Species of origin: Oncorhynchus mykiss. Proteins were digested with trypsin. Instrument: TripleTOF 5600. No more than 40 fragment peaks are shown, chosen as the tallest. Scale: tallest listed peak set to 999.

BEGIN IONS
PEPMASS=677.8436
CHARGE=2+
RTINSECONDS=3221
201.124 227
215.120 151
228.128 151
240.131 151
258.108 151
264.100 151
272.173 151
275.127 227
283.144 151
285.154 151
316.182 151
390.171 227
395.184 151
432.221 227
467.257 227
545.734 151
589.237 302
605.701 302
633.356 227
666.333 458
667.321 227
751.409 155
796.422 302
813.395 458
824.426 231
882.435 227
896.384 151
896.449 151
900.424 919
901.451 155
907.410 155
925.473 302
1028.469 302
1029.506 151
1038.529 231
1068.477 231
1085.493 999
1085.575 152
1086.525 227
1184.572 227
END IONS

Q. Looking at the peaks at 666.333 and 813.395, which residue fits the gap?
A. The gap comes to 147.062. The residue that fits is phenylalanine (F), residue mass 147.068.

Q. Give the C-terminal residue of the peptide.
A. Arginine [R].

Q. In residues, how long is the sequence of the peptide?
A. It has 12 residues.

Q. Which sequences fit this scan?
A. GIVGQSFSFQER - confident

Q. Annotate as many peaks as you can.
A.
432.221: y(3)+
666.333: y(5)+
813.395: y(6)+
900.424: y(7)+
1028.469: y(8)+
1068.477: y(9)-NH3+
1085.493: y(9)+
1184.572: y(10)+

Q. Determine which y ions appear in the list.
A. y3, y5, y6, y7, y8, y9 and y10.